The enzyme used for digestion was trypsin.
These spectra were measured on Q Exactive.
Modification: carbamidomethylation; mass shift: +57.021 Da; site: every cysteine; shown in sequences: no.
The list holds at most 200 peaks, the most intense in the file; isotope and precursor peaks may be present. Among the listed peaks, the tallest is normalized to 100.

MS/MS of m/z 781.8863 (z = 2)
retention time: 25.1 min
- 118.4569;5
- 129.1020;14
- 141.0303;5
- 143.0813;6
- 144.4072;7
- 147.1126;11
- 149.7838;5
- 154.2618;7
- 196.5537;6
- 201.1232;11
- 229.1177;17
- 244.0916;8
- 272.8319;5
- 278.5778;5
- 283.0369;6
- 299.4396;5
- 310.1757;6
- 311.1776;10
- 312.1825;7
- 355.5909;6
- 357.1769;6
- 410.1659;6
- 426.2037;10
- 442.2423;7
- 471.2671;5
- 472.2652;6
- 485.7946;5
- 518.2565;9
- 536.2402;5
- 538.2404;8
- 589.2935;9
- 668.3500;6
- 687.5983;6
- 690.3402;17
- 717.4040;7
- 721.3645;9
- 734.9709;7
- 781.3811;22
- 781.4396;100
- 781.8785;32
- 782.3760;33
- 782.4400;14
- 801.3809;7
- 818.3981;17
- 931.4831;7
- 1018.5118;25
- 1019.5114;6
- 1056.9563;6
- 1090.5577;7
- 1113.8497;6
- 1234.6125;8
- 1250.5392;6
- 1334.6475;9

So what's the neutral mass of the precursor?
1561.758 Da, i.e. (m/z − 1.00728) × 2.

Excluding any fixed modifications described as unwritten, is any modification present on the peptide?
No modifications to list.

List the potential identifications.
VETSGASLQTAQQDK, probability 0.99

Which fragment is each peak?
129.1020  y1-H2O
147.1126  y1
201.1232  a2
229.1177  b2
518.2565  y4
589.2935  y5
690.3402  y6
818.3981  y7
931.4831  y8
1018.5118  y9
1019.5114  y9 M+1
1334.6475  y13

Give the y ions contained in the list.
y1, y4, y5, y6, y7, y8, y9 and y13.

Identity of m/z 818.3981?
The peak at m/z 818.3981 is y7: the last 7 residues (QTAQQDK), charge 1+.